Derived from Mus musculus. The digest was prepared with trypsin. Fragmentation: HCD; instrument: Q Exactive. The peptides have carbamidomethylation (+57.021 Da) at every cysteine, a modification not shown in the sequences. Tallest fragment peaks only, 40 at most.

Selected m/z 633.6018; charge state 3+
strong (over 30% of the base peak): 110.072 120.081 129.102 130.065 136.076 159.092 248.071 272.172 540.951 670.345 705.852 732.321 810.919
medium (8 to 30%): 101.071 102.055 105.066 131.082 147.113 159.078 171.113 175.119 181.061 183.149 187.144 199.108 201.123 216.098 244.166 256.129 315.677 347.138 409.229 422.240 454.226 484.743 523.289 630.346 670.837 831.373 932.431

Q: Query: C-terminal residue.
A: Lysine, written K.

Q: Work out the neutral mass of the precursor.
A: 1897.784 Da, which is the difference m/z − 1.00728 multiplied by 3.

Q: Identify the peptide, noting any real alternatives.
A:
* SCVPSCFETVYDGYSK | 0.99

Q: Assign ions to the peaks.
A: [(102.055, "imm(E)"), (120.081, "imm(F)"), (129.102, "y1-H2O"), (136.076, "imm(Y)"), (147.113, "y1"), (199.108, "y3++"), (248.071, "b2"), (347.138, "b3"), (454.226, "y4"), (732.321, "y6"), (831.373, "y7"), (932.431, "y8")]

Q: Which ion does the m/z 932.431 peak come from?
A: That's y8 at m/z 932.431, in other words the last 8 residues (TVYDGYSK), charge 1+.

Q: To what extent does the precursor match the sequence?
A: Calculated m/z 633.6027 implies an error of -1.4 ppm.

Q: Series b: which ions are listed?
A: b2 and b3.

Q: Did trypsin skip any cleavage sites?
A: Zero missed sites.